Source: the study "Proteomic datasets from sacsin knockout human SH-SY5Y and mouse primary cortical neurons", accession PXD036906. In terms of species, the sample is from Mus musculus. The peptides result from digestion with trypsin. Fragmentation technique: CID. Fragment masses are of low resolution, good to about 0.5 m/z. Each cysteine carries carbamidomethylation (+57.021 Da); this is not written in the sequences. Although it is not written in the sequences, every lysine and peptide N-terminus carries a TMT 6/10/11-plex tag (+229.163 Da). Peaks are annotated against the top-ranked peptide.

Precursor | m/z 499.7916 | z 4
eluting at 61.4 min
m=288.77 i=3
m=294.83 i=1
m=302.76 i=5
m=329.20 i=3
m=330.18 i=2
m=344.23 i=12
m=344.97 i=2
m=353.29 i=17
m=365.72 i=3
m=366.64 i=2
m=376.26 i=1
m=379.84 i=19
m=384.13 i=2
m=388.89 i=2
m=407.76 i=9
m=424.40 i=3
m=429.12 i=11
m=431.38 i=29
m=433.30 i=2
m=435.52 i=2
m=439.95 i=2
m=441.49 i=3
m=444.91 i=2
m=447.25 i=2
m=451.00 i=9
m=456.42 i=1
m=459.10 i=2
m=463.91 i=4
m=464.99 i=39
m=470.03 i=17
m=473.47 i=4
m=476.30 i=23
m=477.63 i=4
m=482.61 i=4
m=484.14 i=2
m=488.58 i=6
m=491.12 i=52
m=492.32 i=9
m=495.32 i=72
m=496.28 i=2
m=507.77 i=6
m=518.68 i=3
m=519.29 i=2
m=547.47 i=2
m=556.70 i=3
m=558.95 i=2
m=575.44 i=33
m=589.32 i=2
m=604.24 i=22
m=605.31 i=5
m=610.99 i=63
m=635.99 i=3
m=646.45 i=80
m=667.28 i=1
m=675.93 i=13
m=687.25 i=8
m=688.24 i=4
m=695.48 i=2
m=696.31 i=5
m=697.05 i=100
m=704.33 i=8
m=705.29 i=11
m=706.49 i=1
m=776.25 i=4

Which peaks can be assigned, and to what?
329.20 [y(3) +GPR] | 476.30 [y(4) +F] | 589.32 [y(5) +I] | 575.44 [y(10)++] | 610.99 [y(11)++ +A] | 407.76 [y(11)+++] | 431.38 [y(12)+++ +A] | 697.05 [y(13)++ +T] | 464.99 [y(13)+++] | 344.23 [b(1) +N] | 491.12 [b(2) +F] | 604.24 [b(3) +L] | 705.29 [b(4) +T] | 353.29 [b(4)++] | 675.93 [b(10)++] | 451.00 [b(10)+++] | 470.03 [b(11)+++ +G] | 646.45 [y(6) or y(12)++] | 495.32 [parent-H2O++++] | 492.32 [b(2) isotope] | 605.31 [b(3) isotope]

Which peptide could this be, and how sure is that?
NFLTAAIRPHGIFGPR
Probability: 0.99

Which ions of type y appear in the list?
y3, y4, y5, y10, y11, y12 and y13.

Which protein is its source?
Sterol-4-alpha-carboxylate 3-dehydrogenase, decarboxylating (Nsdhl, Q9R1J0), residues 181 to 196.